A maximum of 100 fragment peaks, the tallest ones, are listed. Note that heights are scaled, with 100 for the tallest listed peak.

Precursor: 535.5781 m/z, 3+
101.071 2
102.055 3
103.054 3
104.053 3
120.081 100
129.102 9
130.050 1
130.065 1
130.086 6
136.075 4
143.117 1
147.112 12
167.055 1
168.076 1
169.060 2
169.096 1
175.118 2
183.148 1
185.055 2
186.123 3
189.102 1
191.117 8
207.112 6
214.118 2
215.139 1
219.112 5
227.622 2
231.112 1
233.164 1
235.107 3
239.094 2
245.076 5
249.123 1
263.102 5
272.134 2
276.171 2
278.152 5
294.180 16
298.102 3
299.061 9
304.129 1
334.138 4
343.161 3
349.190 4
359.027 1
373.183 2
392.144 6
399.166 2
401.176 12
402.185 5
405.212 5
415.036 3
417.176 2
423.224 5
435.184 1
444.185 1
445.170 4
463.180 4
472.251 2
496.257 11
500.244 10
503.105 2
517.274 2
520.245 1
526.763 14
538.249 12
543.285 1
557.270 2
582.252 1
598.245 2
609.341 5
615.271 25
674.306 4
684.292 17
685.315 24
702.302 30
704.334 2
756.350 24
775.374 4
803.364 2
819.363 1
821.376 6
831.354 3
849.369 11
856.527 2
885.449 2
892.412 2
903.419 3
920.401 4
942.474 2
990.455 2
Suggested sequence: RDEVDSFAFDEFK, probability 99%
Molecular formula: C72H101N17O25; Calculated mass: 1603.7155 Da; Precursor mass error: -1.9 ppm; Cleavages seen: 11 of 12; Precursor neutral mass: 1603.712 Da; Stretches of unproven order: R1-D2
Assigned peaks:
120.081: immonium F
702.302: b(6)
615.271: b(5)
685.315: y(5)
756.350: y(6)
684.292: b(6)-H2O
294.180: y(2)
538.249: y(4)
401.176: b(3)
147.112: y(1)
849.369: b(7)
500.244: b(4)
129.102: y(1)-H2O
191.117: FA-CO internal
821.376: a(7)
392.144: FDE internal
207.112: SF-CO internal
130.086: y(1)-NH3
402.185: y(10)³⁺
405.212: y(3)-H2O
263.102: FD internal
245.076: DE internal
219.112: FA internal
423.224: y(3)
463.180: AFDE internal
334.138: AFD internal
920.401: b(8)
674.306: a(6)
102.055: immonium E
235.107: SF internal
831.354: b(7)-H2O
903.419: y(7)
343.161: y(5)²⁺
272.134: b(2)
276.171: y(2)-H2O
373.183: a(3)
990.455: y(8)
892.412: a(8)
472.251: a(4)
598.245: b(5)-NH3

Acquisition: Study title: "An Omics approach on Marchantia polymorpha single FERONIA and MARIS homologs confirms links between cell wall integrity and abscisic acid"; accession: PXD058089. Species of origin: Marchantia polymorpha. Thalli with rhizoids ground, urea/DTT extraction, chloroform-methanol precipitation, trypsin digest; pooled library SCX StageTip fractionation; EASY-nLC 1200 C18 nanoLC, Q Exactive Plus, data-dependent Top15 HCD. Recorded for this sample: run type: fraction series; material: thallus with rhizoids; pooled conditions: Tak-1, Tak-2, Mpfer-1, Mpmri-1; extract: strong cation exchange fractionation; fraction: SCX fraction 8. Digestion enzyme: trypsin. Run on Q Exactive Plus, fragmented with HCD.